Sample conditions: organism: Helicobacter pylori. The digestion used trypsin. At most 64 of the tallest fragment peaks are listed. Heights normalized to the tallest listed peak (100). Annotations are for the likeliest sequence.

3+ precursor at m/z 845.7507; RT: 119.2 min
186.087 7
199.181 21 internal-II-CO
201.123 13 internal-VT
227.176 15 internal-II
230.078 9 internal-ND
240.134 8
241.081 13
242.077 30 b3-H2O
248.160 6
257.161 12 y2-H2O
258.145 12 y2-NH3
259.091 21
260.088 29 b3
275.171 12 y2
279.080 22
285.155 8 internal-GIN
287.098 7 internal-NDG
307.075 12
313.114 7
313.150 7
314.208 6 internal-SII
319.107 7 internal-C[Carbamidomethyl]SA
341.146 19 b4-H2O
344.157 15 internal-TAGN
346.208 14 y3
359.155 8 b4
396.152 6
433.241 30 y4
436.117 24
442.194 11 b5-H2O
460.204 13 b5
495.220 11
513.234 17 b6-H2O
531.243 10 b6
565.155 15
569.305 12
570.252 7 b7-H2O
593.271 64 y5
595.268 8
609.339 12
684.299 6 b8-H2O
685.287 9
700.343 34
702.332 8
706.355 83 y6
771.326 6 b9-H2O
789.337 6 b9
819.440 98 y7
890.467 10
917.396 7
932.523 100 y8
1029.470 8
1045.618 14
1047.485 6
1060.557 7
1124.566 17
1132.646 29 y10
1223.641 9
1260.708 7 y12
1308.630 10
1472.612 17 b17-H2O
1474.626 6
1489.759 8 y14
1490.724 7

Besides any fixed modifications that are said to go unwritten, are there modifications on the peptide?
Yes. What should be reported: carbamidomethylation on C22.

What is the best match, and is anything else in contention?
* DGSVTAGNSSGINDGASIIILC[Carbamidomethyl]SAQK	firm

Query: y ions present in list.
y2, y3, y4, y5, y6, y7, y8, y10, y12 and y14.

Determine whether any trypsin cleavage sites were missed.
No missed sites.